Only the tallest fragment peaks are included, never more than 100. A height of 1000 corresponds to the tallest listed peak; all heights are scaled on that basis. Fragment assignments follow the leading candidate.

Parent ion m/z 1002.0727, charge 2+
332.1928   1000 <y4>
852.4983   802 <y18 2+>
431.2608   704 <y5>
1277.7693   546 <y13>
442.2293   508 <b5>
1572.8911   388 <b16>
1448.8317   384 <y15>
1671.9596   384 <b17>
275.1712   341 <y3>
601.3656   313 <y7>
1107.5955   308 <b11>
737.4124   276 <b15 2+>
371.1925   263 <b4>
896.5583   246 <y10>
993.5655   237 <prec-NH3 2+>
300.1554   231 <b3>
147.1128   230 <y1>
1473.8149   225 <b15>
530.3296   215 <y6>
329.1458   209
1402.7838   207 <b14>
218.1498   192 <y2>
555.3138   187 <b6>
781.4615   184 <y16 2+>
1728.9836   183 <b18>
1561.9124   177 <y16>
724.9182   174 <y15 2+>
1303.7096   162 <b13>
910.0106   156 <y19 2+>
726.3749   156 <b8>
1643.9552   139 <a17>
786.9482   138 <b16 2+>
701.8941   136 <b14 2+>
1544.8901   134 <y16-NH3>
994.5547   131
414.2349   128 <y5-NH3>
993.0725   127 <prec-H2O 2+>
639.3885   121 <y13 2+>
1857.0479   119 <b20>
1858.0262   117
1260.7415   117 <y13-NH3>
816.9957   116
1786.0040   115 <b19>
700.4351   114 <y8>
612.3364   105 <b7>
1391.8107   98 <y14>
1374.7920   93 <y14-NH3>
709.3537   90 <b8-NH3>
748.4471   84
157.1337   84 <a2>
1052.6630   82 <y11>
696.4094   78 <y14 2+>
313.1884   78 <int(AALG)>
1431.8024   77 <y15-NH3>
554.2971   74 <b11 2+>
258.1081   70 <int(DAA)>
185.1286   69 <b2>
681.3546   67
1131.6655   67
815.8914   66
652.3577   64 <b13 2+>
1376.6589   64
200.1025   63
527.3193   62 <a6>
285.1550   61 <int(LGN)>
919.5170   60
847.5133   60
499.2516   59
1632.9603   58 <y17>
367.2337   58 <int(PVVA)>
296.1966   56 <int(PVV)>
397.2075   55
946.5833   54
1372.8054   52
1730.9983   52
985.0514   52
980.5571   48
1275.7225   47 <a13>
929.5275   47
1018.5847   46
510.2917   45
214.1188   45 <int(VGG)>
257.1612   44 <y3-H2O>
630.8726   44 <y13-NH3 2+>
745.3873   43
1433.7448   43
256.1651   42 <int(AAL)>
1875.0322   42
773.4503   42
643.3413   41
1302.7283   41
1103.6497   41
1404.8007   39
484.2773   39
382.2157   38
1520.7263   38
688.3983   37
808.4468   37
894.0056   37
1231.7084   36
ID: ALDAALGNPQRPVVAVVGGAK
Chance of being right: 99%
Formula: C88H151N27O26; Monoisotopic mass: 2002.1324 Da; Error: -0.8 ppm; Backbone bonds with an ion: 17 of 20; From protein: Phosphoglycerate kinase (pgk, A1B3B8); Residues: 178-198; Taxon: Paracoccus denitrificans

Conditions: The sample is from Paracoccus denitrificans SD1. Conditions of this sample: material: cells. Digestion of the proteins employed trypsin. For these measurements the instrument was Orbitrap Exploris 480 and fragmentation was done by HCD.